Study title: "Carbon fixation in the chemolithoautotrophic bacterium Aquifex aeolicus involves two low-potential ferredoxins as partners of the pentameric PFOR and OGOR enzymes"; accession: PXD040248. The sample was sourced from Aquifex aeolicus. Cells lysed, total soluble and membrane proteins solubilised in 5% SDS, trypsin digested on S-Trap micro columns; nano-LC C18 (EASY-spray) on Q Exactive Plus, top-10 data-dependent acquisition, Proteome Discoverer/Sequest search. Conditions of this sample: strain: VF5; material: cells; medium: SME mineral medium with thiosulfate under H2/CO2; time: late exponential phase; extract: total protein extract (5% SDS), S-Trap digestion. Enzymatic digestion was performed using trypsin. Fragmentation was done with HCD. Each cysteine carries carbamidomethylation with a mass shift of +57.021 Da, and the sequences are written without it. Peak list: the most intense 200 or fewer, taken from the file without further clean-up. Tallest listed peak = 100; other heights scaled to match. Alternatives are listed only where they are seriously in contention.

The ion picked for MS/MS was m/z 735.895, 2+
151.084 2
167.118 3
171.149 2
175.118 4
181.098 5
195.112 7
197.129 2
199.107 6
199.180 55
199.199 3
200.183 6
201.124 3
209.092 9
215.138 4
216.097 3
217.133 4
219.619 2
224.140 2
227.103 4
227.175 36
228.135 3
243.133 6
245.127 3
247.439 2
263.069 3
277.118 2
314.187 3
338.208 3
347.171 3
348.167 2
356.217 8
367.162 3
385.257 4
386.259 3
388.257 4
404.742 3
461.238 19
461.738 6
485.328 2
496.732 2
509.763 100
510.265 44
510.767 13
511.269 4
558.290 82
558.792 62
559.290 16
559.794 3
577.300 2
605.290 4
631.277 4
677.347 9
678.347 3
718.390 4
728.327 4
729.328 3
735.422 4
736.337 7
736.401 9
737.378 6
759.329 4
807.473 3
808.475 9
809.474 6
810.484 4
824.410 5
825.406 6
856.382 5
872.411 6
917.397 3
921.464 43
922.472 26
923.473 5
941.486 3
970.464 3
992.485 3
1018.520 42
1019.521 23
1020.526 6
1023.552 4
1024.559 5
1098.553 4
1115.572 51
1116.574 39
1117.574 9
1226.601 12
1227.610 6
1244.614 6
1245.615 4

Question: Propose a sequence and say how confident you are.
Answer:
* IIEPPPFSSDQIK 99%

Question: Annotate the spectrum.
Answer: 167.118 = int(PP-28), 195.112 = int(PP), 199.107 = int(EP-28), 199.180 = a2, 200.183 = a2 13C, 209.092 = int(EP-18), 215.138 = int(IE-28), 217.133 = int(PF-28), 227.103 = int(EP), 227.175 = b2, 243.133 = int(IE), 245.127 = int(PF), 338.208 = b3-18, 356.217 = b3, 388.257 = y3, 461.238 = y8(2+), 461.738 = y8(2+) 13C, 509.763 = y9(2+), 510.265 = y9(2+) 13C, 510.767 = y9(2+) 13C2, 511.269 = y9(2+) 13C3, 558.290 = y10(2+), 558.792 = y10(2+) 13C, 559.290 = y10(2+) 13C2, 559.794 = y10(2+) 13C3, 677.347 = y6, 678.347 = y6 13C, 824.410 = y7, 921.464 = y8, 922.472 = y8 13C, 923.473 = y8 13C2, 1018.520 = y9, 1019.521 = y9 13C, 1020.526 = y9 13C2, 1098.553 = y10-17, 1115.572 = y10, 1116.574 = y10 13C, 1117.574 = y10 13C2, 1226.601 = y11-18, 1227.610 = y11-18 13C, 1244.614 = y11, 1245.615 = y11 13C

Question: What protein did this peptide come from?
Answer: NADH dehydrogenase (Ubiquinone) (nueM, O66532), residues 254 to 266.

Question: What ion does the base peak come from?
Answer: What appears at m/z 509.763 is y9(2+), namely the last 9 residues (PPFSSDQIK), charge 2+.